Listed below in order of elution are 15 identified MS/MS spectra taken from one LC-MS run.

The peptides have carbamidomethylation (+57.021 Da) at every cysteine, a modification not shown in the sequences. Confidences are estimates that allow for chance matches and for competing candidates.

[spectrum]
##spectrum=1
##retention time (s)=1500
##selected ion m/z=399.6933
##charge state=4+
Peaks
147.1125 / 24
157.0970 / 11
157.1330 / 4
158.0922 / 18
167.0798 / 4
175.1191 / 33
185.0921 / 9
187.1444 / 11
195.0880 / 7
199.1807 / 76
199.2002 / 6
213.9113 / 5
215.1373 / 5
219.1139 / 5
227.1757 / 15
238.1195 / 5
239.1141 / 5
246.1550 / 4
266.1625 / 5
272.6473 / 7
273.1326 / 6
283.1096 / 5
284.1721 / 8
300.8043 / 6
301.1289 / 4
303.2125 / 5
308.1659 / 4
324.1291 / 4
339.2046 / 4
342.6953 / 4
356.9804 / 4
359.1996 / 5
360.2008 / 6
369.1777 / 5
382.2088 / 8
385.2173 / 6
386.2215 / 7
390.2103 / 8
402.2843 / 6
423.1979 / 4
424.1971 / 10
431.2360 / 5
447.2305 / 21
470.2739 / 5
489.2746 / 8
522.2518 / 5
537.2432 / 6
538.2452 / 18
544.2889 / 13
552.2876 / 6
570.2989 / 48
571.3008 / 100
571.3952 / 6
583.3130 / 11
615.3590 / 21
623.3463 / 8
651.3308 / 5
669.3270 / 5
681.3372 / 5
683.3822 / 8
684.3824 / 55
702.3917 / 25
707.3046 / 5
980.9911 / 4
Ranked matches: {"QFHTTHYHPSNAR": 0.90}
Monoisotopic mass: 1594.7389 Da
Measured neutral mass: 1594.744 Da
Peak assignments:
mz,ion
175.1191,y1
246.1550,y2
360.2008,y3
447.2305,y4
544.2889,y5
272.6473,y5^2
681.3372,y6
158.0922,y1-NH3

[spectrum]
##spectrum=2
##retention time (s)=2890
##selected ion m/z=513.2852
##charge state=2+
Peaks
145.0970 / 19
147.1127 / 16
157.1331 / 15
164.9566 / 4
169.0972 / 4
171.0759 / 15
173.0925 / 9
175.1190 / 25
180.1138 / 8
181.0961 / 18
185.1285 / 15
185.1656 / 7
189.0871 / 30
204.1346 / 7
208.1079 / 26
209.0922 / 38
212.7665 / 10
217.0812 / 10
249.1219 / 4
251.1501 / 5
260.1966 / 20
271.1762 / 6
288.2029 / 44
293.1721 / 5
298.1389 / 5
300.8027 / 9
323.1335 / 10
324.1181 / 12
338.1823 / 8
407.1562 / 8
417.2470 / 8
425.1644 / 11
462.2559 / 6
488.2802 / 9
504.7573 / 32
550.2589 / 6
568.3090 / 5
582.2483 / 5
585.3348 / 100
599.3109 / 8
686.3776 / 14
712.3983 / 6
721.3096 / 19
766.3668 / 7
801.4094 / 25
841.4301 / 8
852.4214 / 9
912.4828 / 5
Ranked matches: {"LAELHSDLK": 0.99}
Monoisotopic mass: 1024.5553 Da
Measured neutral mass: 1024.556 Da
Peak assignments:
mz,ion
147.1127,y1
260.1966,y2
462.2559,y4
599.3109,y5
712.3983,y6
912.4828,y8
185.1285,b2
766.3668,b7
157.1331,a2

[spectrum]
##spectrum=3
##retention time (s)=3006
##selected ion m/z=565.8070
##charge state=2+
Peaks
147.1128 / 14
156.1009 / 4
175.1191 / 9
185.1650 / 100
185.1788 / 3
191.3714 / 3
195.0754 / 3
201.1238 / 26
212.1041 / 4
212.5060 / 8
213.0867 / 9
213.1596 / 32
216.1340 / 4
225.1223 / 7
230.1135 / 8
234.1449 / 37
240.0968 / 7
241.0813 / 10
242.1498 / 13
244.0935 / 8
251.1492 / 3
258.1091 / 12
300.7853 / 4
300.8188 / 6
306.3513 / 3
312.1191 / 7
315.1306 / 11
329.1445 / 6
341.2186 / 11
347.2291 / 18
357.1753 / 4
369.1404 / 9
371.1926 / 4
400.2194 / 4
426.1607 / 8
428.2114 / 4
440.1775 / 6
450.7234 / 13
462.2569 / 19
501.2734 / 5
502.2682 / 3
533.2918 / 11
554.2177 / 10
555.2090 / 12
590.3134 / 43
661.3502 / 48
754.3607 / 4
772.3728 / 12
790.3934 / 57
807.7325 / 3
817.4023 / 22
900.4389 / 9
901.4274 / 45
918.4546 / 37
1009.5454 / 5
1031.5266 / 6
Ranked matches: {"VLQEAGADISK": 0.99}
Monoisotopic mass: 1129.5979 Da
Measured neutral mass: 1129.599 Da
Peak assignments:
mz,ion
147.1128,y1
234.1449,y2
347.2291,y3
462.2569,y4
533.2918,y5
590.3134,y6
661.3502,y7
790.3934,y8
918.4546,y9
213.1596,b2
341.2186,b3
216.1340,y2-H2O
900.4389,y9-H2O
901.4274,y9-NH3
450.7234,y9-H2O^2
185.1650,a2
201.1238,int. IS
230.1135,int. QE-CO
240.0968,int. QE-H2O
242.1498,int. LQ
244.0935,int. GAD
258.1091,int. QE
315.1306,int. AGAD
329.1445,int. QEA
357.1753,int. GADI
371.1926,int. LQE

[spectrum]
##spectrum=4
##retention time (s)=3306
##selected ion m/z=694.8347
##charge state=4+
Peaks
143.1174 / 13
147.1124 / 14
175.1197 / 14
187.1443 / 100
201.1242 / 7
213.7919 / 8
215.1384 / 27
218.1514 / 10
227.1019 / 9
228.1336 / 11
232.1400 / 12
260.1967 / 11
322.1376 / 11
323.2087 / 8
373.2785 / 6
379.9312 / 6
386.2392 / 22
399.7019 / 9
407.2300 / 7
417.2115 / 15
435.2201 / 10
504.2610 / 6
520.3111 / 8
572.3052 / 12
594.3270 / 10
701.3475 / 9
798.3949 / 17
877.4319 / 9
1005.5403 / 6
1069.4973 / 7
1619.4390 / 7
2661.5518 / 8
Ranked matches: {"TLEENKEEEGPEPPKAEAPEGEPAAK": 0.90}
Monoisotopic mass: 2775.3087 Da
Measured neutral mass: 2775.310 Da
Peak assignments:
mz,ion
147.1124,y1
218.1514,y2
386.2392,y4
572.3052,y6
701.3475,y7
798.3949,y8
399.7019,y8^2
435.2201,y9^2
215.1384,b2
201.1242,y2-NH3
187.1443,a2
227.1019,int. PE
323.2087,int. PPK
594.3270,int. PPKAEA

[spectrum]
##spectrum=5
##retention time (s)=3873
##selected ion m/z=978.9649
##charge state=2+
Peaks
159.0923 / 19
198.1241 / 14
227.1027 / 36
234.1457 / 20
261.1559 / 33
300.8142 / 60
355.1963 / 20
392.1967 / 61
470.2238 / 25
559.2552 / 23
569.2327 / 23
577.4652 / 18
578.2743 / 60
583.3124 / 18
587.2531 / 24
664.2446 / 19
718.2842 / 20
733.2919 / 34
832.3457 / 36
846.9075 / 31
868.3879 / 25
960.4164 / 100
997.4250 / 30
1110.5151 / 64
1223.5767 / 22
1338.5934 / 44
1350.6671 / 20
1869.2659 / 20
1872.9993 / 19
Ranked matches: {"YTPEKDILESCTNATSK": 0.90}
Monoisotopic mass: 1955.9146 Da
Measured neutral mass: 1955.915 Da
Peak assignments:
mz,ion
234.1457,y2
868.3879,y8
997.4250,y9
1110.5151,y10
1223.5767,y11
846.9075,y15^2
355.1963,int. PEK
470.2238,int. PEKD
583.3124,int. PEKDI

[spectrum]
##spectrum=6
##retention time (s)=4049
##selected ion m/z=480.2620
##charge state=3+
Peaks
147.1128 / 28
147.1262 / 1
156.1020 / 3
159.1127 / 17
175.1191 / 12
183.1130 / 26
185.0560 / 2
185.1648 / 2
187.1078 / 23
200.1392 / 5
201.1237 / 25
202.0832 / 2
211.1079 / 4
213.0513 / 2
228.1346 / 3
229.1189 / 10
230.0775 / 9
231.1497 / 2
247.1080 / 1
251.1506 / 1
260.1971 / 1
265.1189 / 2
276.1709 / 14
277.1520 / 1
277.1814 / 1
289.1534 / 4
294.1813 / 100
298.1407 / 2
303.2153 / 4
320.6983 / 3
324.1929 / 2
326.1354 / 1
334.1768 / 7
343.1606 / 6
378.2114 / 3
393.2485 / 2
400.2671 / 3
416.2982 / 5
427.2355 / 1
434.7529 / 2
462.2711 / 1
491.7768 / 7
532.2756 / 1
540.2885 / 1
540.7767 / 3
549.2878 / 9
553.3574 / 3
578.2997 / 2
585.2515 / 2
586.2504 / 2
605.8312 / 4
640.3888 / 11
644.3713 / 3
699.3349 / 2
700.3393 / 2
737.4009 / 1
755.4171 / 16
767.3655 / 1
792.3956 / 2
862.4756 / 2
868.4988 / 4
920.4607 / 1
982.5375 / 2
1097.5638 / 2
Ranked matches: {"EVLDNLDSHLKR": 0.99}
Monoisotopic mass: 1437.7576 Da
Measured neutral mass: 1437.764 Da
Peak assignments:
mz,ion
175.1191,y1
303.2153,y2
416.2982,y3
553.3574,y4
277.1814,y4^2
640.3888,y5
320.6983,y5^2
755.4171,y6
378.2114,y6^2
868.4988,y7
434.7529,y7^2
982.5375,y8
491.7768,y8^2
1097.5638,y9
549.2878,y9^2
605.8312,y10^2
229.1189,b2
200.1392,y3-NH3^2
737.4009,y6-H2O
540.2885,y9-H2O^2
540.7767,y9-NH3^2
211.1079,b2-H2O
324.1929,b3-H2O
201.1237,a2
343.1606,int. LDN

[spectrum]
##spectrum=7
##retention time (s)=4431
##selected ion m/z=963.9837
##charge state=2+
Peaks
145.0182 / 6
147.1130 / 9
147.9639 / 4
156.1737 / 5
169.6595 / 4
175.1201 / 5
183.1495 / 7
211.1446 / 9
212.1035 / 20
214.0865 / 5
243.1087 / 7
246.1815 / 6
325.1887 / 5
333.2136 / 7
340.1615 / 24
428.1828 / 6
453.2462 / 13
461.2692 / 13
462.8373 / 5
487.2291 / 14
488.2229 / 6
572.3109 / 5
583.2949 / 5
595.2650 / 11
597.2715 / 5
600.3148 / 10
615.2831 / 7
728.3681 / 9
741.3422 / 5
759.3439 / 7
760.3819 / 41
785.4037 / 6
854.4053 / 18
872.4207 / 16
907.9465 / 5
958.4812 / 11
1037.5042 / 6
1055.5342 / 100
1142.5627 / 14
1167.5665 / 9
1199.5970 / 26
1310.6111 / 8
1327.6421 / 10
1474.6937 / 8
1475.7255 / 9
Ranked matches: {"IPNQFQGSPPTPSDQSVK": 0.99}
Monoisotopic mass: 1925.9483 Da
Measured neutral mass: 1925.953 Da
Peak assignments:
mz,ion
147.1130,y1
246.1815,y2
333.2136,y3
461.2692,y4
760.3819,y7
958.4812,y9
1055.5342,y10
1142.5627,y11
1199.5970,y12
1327.6421,y13
1474.6937,y14
211.1446,b2
325.1887,b3
453.2462,b4
600.3148,b5
728.3681,b6
785.4037,b7
872.4207,b8
1167.5665,b11
1310.6111,y13-NH3
583.2949,b5-NH3
854.4053,b8-H2O
183.1495,a2
212.1035,int. PN
243.1087,int. NQ
340.1615,int. PNQ
487.2291,int. PNQF
615.2831,int. PNQFQ

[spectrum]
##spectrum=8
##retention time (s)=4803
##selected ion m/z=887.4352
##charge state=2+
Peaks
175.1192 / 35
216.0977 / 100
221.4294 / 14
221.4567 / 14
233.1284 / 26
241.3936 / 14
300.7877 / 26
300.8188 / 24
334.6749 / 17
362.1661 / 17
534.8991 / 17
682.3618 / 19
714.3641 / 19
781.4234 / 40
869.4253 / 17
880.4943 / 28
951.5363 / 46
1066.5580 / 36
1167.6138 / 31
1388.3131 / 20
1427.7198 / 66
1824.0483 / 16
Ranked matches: {"SQMPYTDAVVHEIQR": 0.99}
Monoisotopic mass: 1772.8516 Da
Measured neutral mass: 1772.856 Da
Peak assignments:
mz,ion
175.1192,y1
682.3618,y5
781.4234,y6
880.4943,y7
951.5363,y8
1066.5580,y9
1167.6138,y10
1427.7198,y12
714.3641,y12^2
216.0977,b2

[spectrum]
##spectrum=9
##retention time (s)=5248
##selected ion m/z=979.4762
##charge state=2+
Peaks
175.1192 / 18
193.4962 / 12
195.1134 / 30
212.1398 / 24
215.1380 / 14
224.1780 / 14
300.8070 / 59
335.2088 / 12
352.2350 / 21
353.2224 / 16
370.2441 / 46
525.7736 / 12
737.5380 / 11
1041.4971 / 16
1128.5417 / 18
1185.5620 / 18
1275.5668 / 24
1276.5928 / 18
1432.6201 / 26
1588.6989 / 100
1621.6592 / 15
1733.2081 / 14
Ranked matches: {"KLQPTDSFSQSSCFGLR": 0.90}
Monoisotopic mass: 1956.9364 Da
Measured neutral mass: 1956.938 Da
Peak assignments:
mz,ion
175.1192,y1
1041.4971,y9
1275.5668,y11
1588.6989,y14
370.2441,b3
224.1780,b2-H2O
352.2350,b3-H2O
353.2224,b3-NH3

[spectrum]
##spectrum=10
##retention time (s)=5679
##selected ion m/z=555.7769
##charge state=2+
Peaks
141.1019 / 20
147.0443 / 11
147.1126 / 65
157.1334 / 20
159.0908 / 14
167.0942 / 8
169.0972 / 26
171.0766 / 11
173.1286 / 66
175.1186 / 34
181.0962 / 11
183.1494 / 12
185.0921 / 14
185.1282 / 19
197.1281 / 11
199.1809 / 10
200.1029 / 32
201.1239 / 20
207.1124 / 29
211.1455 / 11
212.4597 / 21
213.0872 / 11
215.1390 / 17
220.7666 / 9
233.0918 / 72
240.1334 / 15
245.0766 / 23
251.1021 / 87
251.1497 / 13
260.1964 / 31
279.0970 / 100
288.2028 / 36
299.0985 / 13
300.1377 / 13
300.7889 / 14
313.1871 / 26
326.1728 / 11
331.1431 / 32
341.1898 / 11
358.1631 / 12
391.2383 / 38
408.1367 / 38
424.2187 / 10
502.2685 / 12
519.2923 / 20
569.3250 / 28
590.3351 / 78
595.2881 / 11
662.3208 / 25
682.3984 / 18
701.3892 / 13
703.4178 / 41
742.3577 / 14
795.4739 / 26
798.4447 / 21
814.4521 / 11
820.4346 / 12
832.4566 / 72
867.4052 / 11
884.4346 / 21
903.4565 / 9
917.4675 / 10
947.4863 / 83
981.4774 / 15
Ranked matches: {"YDELAQMLK": 0.99}
Monoisotopic mass: 1109.5427 Da
Measured neutral mass: 1109.539 Da
Peak assignments:
mz,ion
147.1126,y1
260.1964,y2
391.2383,y3
519.2923,y4
590.3351,y5
703.4178,y6
832.4566,y7
947.4863,y8
279.0970,b2
408.1367,b3
502.2685,y4-NH3
814.4521,y7-H2O
251.1021,a2
157.1334,int. LA-CO
185.1282,int. LA
200.1029,int. AQ
245.0766,int. DE
313.1871,int. LAQ
331.1431,int. AQM
358.1631,int. DEL

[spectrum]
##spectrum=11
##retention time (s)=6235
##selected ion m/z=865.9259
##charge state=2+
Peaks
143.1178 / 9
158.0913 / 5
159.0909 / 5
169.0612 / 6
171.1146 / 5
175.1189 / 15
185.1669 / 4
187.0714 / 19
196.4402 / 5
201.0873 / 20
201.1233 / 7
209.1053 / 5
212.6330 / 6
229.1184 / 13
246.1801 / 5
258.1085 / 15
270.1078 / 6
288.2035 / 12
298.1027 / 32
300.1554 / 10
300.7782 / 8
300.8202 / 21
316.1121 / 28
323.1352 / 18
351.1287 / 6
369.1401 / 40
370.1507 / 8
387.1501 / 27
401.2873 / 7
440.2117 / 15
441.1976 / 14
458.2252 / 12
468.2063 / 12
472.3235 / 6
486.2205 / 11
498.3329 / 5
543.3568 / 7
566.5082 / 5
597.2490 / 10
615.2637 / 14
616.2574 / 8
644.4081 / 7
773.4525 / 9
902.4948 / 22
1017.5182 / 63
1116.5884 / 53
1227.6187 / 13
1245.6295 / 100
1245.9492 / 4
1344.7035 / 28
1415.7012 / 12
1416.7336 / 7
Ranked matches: {"EGEAVEVDEETAAILR": 0.99}
Monoisotopic mass: 1729.8370 Da
Measured neutral mass: 1729.837 Da
Peak assignments:
mz,ion
175.1189,y1
288.2035,y2
401.2873,y3
472.3235,y4
543.3568,y5
644.4081,y6
773.4525,y7
902.4948,y8
1017.5182,y9
1116.5884,y10
1245.6295,y11
1344.7035,y12
187.0714,b2
316.1121,b3
387.1501,b4
486.2205,b5
615.2637,b6
158.0913,y1-NH3
1227.6187,y11-H2O
169.0612,b2-H2O
298.1027,b3-H2O
369.1401,b4-H2O
468.2063,b5-H2O
597.2490,b6-H2O
458.2252,a5
143.1178,int. AV-CO
171.1146,int. AV
201.0873,int. EA
201.1233,int. VE-CO
229.1184,int. VE
258.1085,int. GEA
300.1554,int. EAV

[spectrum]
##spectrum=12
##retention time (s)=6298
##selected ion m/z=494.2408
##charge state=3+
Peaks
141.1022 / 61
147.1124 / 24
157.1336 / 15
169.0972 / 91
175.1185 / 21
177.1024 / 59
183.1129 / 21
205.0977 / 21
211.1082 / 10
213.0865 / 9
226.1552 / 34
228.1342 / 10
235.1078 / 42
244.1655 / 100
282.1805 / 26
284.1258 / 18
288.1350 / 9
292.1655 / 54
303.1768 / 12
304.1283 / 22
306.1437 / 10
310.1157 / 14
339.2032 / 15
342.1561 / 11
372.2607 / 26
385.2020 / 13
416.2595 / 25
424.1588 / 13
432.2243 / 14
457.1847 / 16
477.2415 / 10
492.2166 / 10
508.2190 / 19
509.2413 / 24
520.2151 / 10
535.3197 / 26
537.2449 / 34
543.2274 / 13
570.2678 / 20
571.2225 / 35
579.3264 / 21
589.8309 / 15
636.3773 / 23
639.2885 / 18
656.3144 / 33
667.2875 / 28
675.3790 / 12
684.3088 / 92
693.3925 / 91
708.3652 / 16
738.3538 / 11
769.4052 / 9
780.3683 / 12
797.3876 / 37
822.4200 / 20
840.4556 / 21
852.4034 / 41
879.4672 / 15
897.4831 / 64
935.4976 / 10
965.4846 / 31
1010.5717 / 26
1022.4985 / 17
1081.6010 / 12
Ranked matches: {"DFDPAINEYIQR": 0.90}
Monoisotopic mass: 1479.6994 Da
Measured neutral mass: 1479.701 Da
Peak assignments:
mz,ion
175.1185,y1
303.1768,y2
416.2595,y3
579.3264,y4
708.3652,y5
822.4200,y6
935.4976,y7
235.1078,a2
Likely co-fragmented peptide: LNDGHFIPALGFGTYKPK/4 at m/z 494.52, with y1 147.1124, b2 228.1342, y2 244.1655, y3 372.2607, y4 535.3197, b6 684.3088, y6 693.3925, b7 797.3876, y7 840.4556, y8 897.4831, b9 965.4846, y10 1081.6010

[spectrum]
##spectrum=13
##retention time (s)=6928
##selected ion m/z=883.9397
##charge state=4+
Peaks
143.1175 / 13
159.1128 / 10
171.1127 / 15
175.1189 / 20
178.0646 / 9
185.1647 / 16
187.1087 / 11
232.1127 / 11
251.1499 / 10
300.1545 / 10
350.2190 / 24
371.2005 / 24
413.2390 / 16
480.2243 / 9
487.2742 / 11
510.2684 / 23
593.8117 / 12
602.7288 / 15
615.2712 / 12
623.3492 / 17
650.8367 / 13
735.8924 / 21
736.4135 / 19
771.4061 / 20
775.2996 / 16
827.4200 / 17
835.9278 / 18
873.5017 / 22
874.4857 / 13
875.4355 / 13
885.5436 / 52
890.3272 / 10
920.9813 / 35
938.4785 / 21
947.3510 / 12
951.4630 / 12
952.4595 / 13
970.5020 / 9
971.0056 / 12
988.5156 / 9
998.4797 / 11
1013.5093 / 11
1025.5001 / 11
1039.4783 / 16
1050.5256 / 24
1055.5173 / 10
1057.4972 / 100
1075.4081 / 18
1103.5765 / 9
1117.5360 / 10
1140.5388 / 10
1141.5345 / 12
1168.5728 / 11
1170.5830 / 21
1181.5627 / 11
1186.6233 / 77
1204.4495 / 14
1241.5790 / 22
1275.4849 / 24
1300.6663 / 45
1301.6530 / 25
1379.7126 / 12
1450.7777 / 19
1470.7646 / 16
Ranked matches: {"IVHHTSFEVMKDNPLVNYTHLPTEIMDHSK": 0.90}
Monoisotopic mass: 3531.7279 Da
Measured neutral mass: 3531.730 Da
Peak assignments:
mz,ion
371.2005,y3
1057.4972,y9
1170.5830,y10
1140.5388,y29^3
350.2190,b3
487.2742,b4
951.4630,b8
1050.5256,b9
1181.5627,b10
1039.4783,y9-H2O
185.1647,a2
952.4595,b8 M+1

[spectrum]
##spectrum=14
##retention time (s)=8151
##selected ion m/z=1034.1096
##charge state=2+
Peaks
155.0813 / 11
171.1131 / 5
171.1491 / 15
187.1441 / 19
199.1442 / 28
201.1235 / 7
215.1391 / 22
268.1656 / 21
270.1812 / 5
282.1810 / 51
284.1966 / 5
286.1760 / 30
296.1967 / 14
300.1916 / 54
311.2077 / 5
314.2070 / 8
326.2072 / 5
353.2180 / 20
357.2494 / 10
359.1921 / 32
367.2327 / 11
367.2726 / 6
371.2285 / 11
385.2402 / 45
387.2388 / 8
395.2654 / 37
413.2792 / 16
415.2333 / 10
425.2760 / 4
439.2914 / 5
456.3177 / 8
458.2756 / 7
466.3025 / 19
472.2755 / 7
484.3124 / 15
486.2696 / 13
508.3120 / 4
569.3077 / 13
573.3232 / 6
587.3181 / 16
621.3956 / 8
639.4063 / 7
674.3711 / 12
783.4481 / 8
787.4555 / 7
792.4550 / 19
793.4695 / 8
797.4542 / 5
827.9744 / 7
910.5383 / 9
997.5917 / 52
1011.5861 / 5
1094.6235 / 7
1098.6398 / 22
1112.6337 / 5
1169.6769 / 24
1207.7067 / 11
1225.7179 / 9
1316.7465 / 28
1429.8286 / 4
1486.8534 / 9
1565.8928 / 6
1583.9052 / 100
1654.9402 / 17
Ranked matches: {"VVTIAPGLFATPLLTTLPDK": 0.99}
Monoisotopic mass: 2066.2027 Da
Measured neutral mass: 2066.205 Da
Peak assignments:
mz,ion
359.1921,y3
472.2755,y4
573.3232,y5
674.3711,y6
787.4555,y7
997.5917,y9
1098.6398,y10
1169.6769,y11
1316.7465,y12
1429.8286,y13
1486.8534,y14
1583.9052,y15
792.4550,y15^2
1654.9402,y16
827.9744,y16^2
199.1442,b2
300.1916,b3
413.2792,b4
484.3124,b5
1565.8928,y15-H2O
783.4481,y15-H2O^2
282.1810,b3-H2O
395.2654,b4-H2O
466.3025,b5-H2O
171.1491,a2
456.3177,a5
155.0813,int. PG
171.1131,int. GL
187.1441,int. TI-CO
201.1235,int. VT
215.1391,int. TI
268.1656,int. PGL
286.1760,int. TIA
296.1967,int. VTI-H2O
314.2070,int. VTI
415.2333,int. PGLF
425.2760,int. TPLL
486.2696,int. PGLFA
587.3181,int. PGLFAT
639.4063,int. PLLTTL

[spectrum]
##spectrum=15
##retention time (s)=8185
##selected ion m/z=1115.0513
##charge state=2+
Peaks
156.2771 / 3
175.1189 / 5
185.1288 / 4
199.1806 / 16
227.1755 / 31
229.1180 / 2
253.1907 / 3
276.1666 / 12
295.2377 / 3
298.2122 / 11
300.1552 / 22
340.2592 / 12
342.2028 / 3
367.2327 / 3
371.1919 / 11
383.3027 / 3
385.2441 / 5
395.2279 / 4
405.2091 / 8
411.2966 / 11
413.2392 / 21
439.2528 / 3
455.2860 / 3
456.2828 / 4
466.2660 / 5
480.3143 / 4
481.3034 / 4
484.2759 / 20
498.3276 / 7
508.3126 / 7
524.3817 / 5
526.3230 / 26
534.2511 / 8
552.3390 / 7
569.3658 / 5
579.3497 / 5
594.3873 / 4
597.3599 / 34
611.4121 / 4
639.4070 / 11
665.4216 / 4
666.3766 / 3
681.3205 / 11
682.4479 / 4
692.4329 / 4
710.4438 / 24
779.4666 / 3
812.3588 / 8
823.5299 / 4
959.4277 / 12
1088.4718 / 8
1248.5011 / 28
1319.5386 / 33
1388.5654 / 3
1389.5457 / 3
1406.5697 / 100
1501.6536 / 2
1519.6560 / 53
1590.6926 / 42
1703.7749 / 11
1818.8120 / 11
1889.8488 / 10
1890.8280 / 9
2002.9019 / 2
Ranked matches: {"LLIADLAISACEFMFEETR": 0.99}
Monoisotopic mass: 2228.0857 Da
Measured neutral mass: 2228.088 Da
Peak assignments:
mz,ion
175.1189,y1
276.1666,y2
405.2091,y3
534.2511,y4
681.3205,y5
812.3588,y6
959.4277,y7
1088.4718,y8
1248.5011,y9
1319.5386,y10
1406.5697,y11
1519.6560,y12
1590.6926,y13
1703.7749,y14
1818.8120,y15
1889.8488,y16
227.1755,b2
340.2592,b3
411.2966,b4
526.3230,b5
639.4070,b6
710.4438,b7
823.5299,b8
1388.5654,y11-H2O
1389.5457,y11-NH3
1501.6536,y12-H2O
508.3126,b5-H2O
692.4329,b7-H2O
199.1806,a2
383.3027,a4
498.3276,a5
611.4121,a6
682.4479,a7
185.1288,int. IA
229.1180,int. DL
298.2122,int. LIA
300.1552,int. IAD
371.1919,int. ADLA
385.2441,int. LAIS
413.2392,int. LIAD

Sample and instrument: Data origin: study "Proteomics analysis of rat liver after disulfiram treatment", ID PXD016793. Biological source: Rattus norvegicus. Experimental condition: strain: Sprague-Dawley; material: liver; treatment: none (standard diet alone); dose: 0 mg/kg body weight; medium: standard diet; time: 12 weeks. Digestion: trypsin. The spectra come from Q Exactive, and fragmentation was by HCD.